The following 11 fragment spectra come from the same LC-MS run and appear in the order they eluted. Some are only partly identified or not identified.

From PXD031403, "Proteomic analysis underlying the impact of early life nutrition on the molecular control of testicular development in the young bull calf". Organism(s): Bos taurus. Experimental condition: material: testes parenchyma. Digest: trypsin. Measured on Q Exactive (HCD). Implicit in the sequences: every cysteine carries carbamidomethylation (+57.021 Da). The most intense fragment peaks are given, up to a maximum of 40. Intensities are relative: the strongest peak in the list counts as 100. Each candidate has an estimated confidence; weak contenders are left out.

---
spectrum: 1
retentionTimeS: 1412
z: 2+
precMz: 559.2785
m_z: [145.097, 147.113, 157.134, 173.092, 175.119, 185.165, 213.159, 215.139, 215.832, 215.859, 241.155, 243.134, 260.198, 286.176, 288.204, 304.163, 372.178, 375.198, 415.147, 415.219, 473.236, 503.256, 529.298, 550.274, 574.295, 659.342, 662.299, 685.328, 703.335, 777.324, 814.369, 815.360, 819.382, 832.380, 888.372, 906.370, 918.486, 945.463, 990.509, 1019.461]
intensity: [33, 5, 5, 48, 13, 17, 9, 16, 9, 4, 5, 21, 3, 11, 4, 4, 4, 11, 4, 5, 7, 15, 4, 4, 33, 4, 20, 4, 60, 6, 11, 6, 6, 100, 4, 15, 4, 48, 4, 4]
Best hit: TAIEEAQAER (confidence 0.99)
Modifications: none
Elemental formula: C45H76N14O19
Intensity explained: 77%
Bond coverage: 8 of 9
Protein: procollagen-proline 3-dioxygenase (P3H1, A4FUY3)
Species: Bos taurus
Explained peaks:
* 145.097 = a2
* 173.092 = b2
* 175.119 = y1
* 215.139 = int(IE-28)
* 243.134 = int(IE)
* 286.176 = b3
* 304.163 = y2
* 372.178 = int(IEE)
* 375.198 = y3
* 415.219 = b4
* 473.236 = y8^2
* 503.256 = y4
* 550.274 = prec-18^2
* 574.295 = y5
* 685.328 = y6-18
* 703.335 = y6
* 814.369 = y7-18
* 815.360 = y7-17
* 832.380 = y7
* 945.463 = y8

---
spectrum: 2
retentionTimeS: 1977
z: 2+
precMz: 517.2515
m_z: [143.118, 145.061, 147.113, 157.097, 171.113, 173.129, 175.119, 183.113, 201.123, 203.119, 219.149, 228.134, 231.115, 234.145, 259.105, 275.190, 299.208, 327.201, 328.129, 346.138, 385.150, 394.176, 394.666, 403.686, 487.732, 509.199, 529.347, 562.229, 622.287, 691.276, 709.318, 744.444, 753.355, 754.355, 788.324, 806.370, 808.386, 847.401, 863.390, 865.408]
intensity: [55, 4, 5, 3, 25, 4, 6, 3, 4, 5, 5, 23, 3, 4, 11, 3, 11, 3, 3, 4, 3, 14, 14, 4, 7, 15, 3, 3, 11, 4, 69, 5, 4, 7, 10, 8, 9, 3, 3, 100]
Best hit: LNPDFNDAK (confidence 0.90)
Modifications: none
Elemental formula: C45H68N12O16
Intensity explained: 24%
Bond coverage: 3 of 8
Protein: Protein arginine N-methyltransferase 9 (PRMT9, A5PJT3)
Species: Bos taurus
Explained peaks:
* 147.113 = y1
* 201.123 = y2-17
* 228.134 = b2
* 403.686 = y7^2
* 709.318 = y6
* 806.370 = y7

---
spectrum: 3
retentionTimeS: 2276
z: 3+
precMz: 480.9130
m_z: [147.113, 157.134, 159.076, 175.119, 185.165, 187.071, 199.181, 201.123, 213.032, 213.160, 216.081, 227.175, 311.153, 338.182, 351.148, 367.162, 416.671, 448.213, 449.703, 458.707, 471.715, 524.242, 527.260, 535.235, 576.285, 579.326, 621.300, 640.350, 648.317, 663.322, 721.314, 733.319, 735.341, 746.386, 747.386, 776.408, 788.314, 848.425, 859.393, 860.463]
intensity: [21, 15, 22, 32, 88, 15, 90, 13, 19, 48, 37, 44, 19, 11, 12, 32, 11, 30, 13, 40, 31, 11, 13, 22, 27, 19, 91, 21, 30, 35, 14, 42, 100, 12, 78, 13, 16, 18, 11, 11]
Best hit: FLHELPQQSADR (confidence 0.90)
Modifications: none
Elemental formula: C63H97N19O20
Intensity explained: 11%
Bond coverage: 5 of 11
Protein: Stimulator of interferon genes protein (STING1, Q2KI99)
Species: Bos taurus
Explained peaks:
* 175.119 = y1
* 448.213 = y4
* 527.260 = b4
* 576.285 = y5
* 640.350 = b5
* 848.425 = b7-17

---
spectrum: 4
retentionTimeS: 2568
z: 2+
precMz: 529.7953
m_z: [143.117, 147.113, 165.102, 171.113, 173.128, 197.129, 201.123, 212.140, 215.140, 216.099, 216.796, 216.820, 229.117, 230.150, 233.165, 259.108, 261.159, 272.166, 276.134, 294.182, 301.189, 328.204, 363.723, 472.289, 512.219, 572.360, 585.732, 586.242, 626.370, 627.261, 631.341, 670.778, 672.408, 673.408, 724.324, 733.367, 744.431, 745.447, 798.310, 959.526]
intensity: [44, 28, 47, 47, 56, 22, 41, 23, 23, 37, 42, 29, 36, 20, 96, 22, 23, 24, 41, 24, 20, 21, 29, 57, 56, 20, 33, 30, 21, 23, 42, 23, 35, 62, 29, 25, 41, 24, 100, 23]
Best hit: VGSALLDAANK (confidence 0.90)
Modifications: none
Elemental formula: C45H79N13O16
Intensity explained: 11%
Bond coverage: 5 of 10
Protein: Cadherin EGF LAG seven-pass G-type receptor 2 (CELSR2, G3MXZ5)
Species: Bos taurus
Explained peaks:
* 147.113 = y1
* 261.159 = y2
* 631.341 = y6
* 744.431 = y7
* 959.526 = y10

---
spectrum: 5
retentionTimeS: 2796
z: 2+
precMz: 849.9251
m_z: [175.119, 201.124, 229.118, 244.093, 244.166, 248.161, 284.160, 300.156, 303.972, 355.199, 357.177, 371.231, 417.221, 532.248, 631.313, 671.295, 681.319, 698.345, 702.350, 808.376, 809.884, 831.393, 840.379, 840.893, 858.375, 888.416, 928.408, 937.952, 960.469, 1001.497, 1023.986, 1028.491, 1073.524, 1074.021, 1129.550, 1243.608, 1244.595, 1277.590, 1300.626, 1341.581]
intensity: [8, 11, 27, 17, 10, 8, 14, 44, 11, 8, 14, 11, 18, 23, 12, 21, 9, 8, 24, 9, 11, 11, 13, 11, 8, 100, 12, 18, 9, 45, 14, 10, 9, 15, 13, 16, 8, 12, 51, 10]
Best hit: VEAVGNQIGEAVDNQR (confidence 0.99)
Modifications: none
Elemental formula: C69H115N23O27
Intensity explained: 62%
Bond coverage: 13 of 15
Explained peaks:
* 175.119 = y1
* 201.124 = a2
* 229.118 = b2
* 300.156 = b3
* 357.177 = int(EAVG)
* 417.221 = y3
* 532.248 = y4
* 631.313 = y5
* 681.319 = b7-17
* 698.345 = b7
* 702.350 = y6
* 831.393 = y7
* 888.416 = y8
* 1001.497 = y9
* 1129.550 = y10
* 1243.608 = y11
* 1300.626 = y12

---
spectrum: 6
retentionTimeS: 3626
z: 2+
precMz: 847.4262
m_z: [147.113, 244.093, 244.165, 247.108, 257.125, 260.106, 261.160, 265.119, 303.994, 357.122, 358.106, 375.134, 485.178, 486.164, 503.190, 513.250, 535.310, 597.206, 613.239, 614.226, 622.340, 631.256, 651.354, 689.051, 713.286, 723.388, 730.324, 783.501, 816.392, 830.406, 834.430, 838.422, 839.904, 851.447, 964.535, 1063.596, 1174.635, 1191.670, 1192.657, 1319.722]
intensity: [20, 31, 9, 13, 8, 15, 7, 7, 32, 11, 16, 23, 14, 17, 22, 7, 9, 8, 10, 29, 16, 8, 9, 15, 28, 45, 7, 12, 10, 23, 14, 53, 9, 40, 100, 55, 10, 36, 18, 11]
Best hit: QDMQQVLQTSSSTLK (confidence 0.99)
Modifications: none
Elemental formula: C69H120N20O27S
Intensity explained: 79%
Bond coverage: 10 of 14
Protein: Glypican 5 (GPC5, A0AAA9TLA8)
Species: Bos taurus
Explained peaks:
* 147.113 = y1
* 244.093 = b2
* 257.125 = int(QQ)
* 260.106 = int(MQ)
* 357.122 = b3-18
* 358.106 = b3-17
* 375.134 = b3
* 485.178 = b4-18
* 486.164 = b4-17
* 503.190 = b4
* 535.310 = y5
* 613.239 = b5-18
* 614.226 = b5-17
* 622.340 = y6
* 631.256 = b5
* 651.354 = y12-18^2
* 713.286 = b6-17
* 723.388 = y7
* 730.324 = b6
* 834.430 = y8-17
* 838.422 = prec-18^2
* 851.447 = y8
* 964.535 = y9
* 1063.596 = y10
* 1174.635 = y11-17
* 1191.670 = y11
* 1319.722 = y12

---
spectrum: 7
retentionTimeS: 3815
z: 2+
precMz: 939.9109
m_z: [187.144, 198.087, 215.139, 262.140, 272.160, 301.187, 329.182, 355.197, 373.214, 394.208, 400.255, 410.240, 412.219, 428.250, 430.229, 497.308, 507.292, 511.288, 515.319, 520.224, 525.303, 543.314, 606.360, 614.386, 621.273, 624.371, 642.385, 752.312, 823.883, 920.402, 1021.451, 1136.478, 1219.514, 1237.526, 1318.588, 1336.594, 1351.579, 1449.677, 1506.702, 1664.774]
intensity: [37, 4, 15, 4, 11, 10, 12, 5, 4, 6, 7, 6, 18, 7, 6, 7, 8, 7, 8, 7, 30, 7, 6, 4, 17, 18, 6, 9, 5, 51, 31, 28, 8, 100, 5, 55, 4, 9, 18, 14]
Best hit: (+42.01)-SGNNLDANDEFDEQLR (confidence 0.60)
Explained peaks:
* 1219.514 = y10-17
* 1351.579 = y11

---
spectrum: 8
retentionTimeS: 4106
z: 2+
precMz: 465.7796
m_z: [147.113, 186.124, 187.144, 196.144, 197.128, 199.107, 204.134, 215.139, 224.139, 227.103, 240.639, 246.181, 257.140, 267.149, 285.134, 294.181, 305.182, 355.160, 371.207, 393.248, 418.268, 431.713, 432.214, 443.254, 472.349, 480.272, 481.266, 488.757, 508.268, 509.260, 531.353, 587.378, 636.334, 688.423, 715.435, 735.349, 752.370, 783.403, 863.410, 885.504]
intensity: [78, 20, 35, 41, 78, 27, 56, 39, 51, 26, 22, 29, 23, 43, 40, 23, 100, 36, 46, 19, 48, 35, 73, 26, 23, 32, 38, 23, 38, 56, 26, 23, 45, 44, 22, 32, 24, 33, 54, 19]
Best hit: ELTDLLVK (confidence 0.99)
Modifications: none
Elemental formula: C42H75N9O14
Intensity explained: 15%
Bond coverage: 5 of 7
Protein: sphinganine-1-phosphate aldolase (SGPL1, A0A3Q1LM94)
Species: Bos taurus
Explained peaks:
* 147.113 = y1
* 215.139 = a2
* 246.181 = y2
* 472.349 = y4
* 587.378 = y5
* 688.423 = y6

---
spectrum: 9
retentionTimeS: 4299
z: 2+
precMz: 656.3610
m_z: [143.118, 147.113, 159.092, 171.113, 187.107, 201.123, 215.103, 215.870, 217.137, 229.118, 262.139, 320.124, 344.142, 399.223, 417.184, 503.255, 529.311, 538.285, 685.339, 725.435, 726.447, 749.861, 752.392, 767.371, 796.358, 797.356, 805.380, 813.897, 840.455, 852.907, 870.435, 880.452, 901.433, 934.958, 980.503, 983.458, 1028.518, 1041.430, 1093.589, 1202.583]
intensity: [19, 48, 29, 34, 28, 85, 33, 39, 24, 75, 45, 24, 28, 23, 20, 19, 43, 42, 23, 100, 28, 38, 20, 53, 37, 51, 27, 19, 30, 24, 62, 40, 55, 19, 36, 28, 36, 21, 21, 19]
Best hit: AVLGMDPVPGSIR (confidence 0.99)
Modifications: none
Elemental formula: C57H98N16O17S
Intensity explained: 21%
Bond coverage: 6 of 12
Protein: Diphosphomevalonate decarboxylase (MVD, Q0P570)
Species: Bos taurus
Explained peaks:
* 143.118 = a2
* 171.113 = b2
* 529.311 = y5
* 725.435 = y7
* 840.455 = y8
* 880.452 = b9
* 1028.518 = y10

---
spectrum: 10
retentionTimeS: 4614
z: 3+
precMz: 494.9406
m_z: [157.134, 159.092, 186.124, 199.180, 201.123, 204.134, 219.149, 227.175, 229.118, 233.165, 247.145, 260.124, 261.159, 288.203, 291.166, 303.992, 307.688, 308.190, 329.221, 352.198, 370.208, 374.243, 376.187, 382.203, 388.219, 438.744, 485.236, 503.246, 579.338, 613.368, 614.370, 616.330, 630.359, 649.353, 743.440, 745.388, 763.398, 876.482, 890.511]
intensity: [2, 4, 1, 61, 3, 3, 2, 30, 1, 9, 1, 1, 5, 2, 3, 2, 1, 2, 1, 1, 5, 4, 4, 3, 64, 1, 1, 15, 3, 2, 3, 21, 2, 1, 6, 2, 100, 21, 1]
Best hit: ALGLFSSDIPHAVR (confidence 0.60)
Explained peaks:
* 157.134 = a2
* 438.744 = y8-18^2
* 579.338 = y5
* 876.482 = y8-18

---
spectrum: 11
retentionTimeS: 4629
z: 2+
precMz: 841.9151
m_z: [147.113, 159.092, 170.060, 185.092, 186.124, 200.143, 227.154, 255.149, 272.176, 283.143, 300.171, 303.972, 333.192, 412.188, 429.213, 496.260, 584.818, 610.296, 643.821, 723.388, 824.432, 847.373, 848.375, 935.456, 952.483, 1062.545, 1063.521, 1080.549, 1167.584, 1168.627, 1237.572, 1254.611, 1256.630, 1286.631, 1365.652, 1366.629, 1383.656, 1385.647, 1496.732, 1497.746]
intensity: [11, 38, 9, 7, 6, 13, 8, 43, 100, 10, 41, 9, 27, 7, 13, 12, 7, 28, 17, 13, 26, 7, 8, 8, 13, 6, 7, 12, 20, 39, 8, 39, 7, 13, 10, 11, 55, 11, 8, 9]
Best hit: WLESSQQTLNYWK (confidence 0.99)
Modifications: none
Elemental formula: C78H111N19O23
Intensity explained: 70%
Bond coverage: 12 of 12
Explained peaks:
* 147.113 = y1
* 159.092 = W immonium
* 272.176 = a2
* 300.171 = b2
* 333.192 = y2
* 429.213 = b3
* 496.260 = y3
* 610.296 = y4
* 723.388 = y5
* 824.432 = y6
* 935.456 = y7-17
* 952.483 = y7
* 1062.545 = y8-18
* 1063.521 = y8-17
* 1080.549 = y8
* 1167.584 = y9
* 1237.572 = y10-17
* 1254.611 = y10
* 1365.652 = y11-18
* 1366.629 = y11-17
* 1383.656 = y11
* 1496.732 = y12
* 1497.746 = y12 isotope